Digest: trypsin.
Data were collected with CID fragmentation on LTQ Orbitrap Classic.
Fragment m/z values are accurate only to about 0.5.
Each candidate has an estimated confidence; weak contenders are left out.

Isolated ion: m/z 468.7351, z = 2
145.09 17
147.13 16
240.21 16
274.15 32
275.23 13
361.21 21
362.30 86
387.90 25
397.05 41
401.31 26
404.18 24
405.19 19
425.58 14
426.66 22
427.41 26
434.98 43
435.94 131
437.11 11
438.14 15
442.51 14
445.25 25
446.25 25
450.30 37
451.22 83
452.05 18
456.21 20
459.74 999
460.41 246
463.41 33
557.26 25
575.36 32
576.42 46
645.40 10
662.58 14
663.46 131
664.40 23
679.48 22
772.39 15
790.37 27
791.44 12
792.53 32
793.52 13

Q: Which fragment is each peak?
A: 362.30 y3 +SQK | 463.41 y4 +T | 576.42 y5 +L | 663.46 y6 +S | 792.53 y7 +E | 274.15 b3 +SGE | 361.21 b4 +S | 575.36 b6 +LT | 790.37 b8 +SQ | 445.25 y4-H2O | 456.21 b5-H2O | 557.26 b6-H2O | 459.74 precursor-H2O^2 | 664.40 y6 isotope | 791.44 b8 isotope | 793.52 y7 isotope

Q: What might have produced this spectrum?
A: SGESLTSQK, probability 99%

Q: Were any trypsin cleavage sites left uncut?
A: Zero missed sites.